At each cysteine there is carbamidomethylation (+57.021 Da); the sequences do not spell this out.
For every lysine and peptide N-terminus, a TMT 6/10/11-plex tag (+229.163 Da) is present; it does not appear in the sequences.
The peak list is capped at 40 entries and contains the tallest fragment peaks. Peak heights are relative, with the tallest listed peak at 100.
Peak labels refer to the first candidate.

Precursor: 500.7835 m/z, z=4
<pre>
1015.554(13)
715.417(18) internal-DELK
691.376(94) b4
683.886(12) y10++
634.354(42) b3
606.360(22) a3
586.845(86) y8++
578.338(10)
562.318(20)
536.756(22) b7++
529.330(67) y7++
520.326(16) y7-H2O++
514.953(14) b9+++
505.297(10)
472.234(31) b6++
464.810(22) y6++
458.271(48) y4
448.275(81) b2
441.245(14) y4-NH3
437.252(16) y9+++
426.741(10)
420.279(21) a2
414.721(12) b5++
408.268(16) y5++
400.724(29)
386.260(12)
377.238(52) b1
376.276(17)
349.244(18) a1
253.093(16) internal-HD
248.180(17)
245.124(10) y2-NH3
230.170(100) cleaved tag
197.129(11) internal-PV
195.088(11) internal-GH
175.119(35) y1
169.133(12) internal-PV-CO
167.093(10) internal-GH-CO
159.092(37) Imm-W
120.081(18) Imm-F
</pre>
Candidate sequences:
#1 FAWGHDELKPVSR (99%)
Calculated mass: 1999.1045 Da; Mass error: +0.2 ppm; Intensity explained: 88%; Source protein: Endoplasmic reticulum mannosyl-oligosaccharide 1,2-alpha-mannosidase (MAN1B1, Q9UKM7); Protein's organism: Homo sapiens; Stretches of unproven order: P10-S12

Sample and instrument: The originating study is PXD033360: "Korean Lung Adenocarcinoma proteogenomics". This one is from Homo sapiens. Sample details: material: lung tissue; clinical group: never-smoker lung adenocarcinoma without EGFR or ALK alteration; extract: tryptic peptides, high-pH reversed-phase fraction, global proteome; fraction: 16. Proteins were digested with trypsin. Measured on Q Exactive (HCD).